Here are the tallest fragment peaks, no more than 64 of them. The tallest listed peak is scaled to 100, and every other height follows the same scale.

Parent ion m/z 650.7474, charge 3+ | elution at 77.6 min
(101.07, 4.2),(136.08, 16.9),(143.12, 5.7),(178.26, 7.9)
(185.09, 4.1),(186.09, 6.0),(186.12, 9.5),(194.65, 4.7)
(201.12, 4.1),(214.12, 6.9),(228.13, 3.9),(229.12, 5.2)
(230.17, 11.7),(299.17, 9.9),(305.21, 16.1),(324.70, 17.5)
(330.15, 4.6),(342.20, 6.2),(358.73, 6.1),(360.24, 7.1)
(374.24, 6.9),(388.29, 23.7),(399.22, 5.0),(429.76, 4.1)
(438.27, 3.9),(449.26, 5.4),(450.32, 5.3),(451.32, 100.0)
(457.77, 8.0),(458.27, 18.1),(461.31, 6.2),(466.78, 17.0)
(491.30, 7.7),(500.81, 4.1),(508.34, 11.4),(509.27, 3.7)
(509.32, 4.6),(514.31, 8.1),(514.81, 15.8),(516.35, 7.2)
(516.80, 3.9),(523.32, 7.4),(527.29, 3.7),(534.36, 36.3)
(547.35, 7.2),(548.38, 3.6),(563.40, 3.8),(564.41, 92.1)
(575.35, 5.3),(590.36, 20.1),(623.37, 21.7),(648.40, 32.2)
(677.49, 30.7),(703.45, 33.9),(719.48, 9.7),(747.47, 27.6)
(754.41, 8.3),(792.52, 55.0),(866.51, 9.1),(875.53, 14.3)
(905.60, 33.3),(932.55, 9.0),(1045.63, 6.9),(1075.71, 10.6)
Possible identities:
* TK(tmtpro)NVQGIIDILK(tmtpro) (near certain)
Modifications: a TMTpro tag on K2 and a TMTpro tag on K12 | Chemical formula: C76[13C]14H158N18[15N]4O24 | Backbone bonds with an ion: 10 of 11 | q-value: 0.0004 | Source protein: Leucine-rich PPR motif-containing protein, mitochondrial (Lrpprc, Q6PB66) | Location: 451-462 | Taxon: Mus musculus
Fragment assignments:
(101.07, 4.2) "imm(Q)",(136.08, 16.9) "n/a",(143.12, 5.7) "n/a",(178.26, 7.9) "n/a"
(185.09, 4.1) "n/a",(186.09, 6.0) "internal QG",(186.12, 9.5) "internal NV-CO",(194.65, 4.7) "n/a"
(201.12, 4.1) "internal ID-CO",(214.12, 6.9) "internal NV",(228.13, 3.9) "internal VQ",(229.12, 5.2) "internal ID"
(230.17, 11.7) "n/a",(299.17, 9.9) "internal QGI",(305.21, 16.1) "whole tag",(324.70, 17.5) "b3++"
(330.15, 4.6) "n/a",(342.20, 6.2) "internal IID",(358.73, 6.1) "n/a",(360.24, 7.1) "n/a"
(374.24, 6.9) "b4++",(388.29, 23.7) "n/a",(399.22, 5.0) "internal GIID",(429.76, 4.1) "b5-NH3++"
(438.27, 3.9) "b5++",(449.26, 5.4) "n/a",(450.32, 5.3) "n/a",(451.32, 100.0) "y1"
(457.77, 8.0) "b6-H2O++",(458.27, 18.1) "b6-NH3++",(461.31, 6.2) "n/a",(466.78, 17.0) "b6++"
(491.30, 7.7) "n/a",(500.81, 4.1) "n/a",(508.34, 11.4) "n/a",(509.27, 3.7) "n/a"
(509.32, 4.6) "n/a",(514.31, 8.1) "b7-H2O++",(514.81, 15.8) "b7-NH3++",(516.35, 7.2) "b2-H2O"
(516.80, 3.9) "n/a",(523.32, 7.4) "b7++",(527.29, 3.7) "n/a",(534.36, 36.3) "b2"
(547.35, 7.2) "internal K(tmtpro)N",(548.38, 3.6) "n/a",(563.40, 3.8) "n/a",(564.41, 92.1) "y2"
(575.35, 5.3) "n/a",(590.36, 20.1) "n/a",(623.37, 21.7) "n/a",(648.40, 32.2) "b3"
(677.49, 30.7) "y3",(703.45, 33.9) "n/a",(719.48, 9.7) "a4",(747.47, 27.6) "b4"
(754.41, 8.3) "n/a",(792.52, 55.0) "y4",(866.51, 9.1) "n/a",(875.53, 14.3) "b5"
(905.60, 33.3) "y5",(932.55, 9.0) "b6",(1045.63, 6.9) "b7",(1075.71, 10.6) "y7"

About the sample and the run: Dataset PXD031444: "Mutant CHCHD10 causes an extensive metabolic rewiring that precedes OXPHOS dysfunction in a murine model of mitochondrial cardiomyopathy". Sampled organism(s): Mus musculus. Recorded for this sample: material: heart. The digesting enzyme was trypsin. Acquisition details: instrument Orbitrap Fusion Lumos, fragmentation HCD.